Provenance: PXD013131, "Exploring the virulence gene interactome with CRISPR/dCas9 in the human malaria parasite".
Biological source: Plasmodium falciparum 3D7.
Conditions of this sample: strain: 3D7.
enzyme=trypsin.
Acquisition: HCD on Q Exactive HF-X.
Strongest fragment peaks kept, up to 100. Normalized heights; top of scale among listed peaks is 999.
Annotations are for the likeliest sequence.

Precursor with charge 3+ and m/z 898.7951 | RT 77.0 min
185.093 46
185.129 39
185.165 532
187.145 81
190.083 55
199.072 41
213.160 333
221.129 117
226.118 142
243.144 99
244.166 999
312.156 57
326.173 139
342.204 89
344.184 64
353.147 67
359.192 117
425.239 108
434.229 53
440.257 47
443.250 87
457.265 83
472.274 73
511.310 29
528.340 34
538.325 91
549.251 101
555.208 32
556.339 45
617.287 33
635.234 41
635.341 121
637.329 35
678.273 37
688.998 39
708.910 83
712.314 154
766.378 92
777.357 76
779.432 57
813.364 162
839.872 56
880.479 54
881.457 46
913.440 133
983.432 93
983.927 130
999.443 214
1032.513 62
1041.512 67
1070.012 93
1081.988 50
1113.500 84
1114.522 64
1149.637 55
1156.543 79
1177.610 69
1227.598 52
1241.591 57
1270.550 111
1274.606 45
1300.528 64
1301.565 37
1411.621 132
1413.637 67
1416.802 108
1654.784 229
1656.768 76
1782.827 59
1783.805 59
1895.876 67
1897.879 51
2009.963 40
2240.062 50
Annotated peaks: y2 = 244.166, a2 = 185.165, b2 = 213.160, y14 = 1654.784, internal IDP = 326.173, y7 = 913.440, y5 = 635.341, y3 = 359.192, b4-H2O = 425.239, internal NK = 243.144, y18++ = 1070.012, y6 = 766.378, b5-H2O = 538.325, b3 = 342.204, b4 = 443.250, internal ETLL = 457.265, y9 = 1156.543, y4 = 472.274, y8 = 1041.512, internal ETL = 344.184, y21++ = 1241.591, internal PS = 185.093, b5 = 556.339, a5 = 528.340
Peptide candidates:
1. LVETLLENKPSSLNDQFMYIDPK [0.99]
Modifications: none
Calculated monoisotopic mass: 2693.3622 Da
Error: +0.5 ppm
Matched intensity: 52%
Bond coverage: 13 of 22
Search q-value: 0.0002
From protein: Sec1 family protein, putative (PF3D7_1034000, Q8IJ69)
Precursor neutral mass: 2693.363 Da
Order not shown by the fragments: L1-V2, L6-K9, P10-N14, P22-K23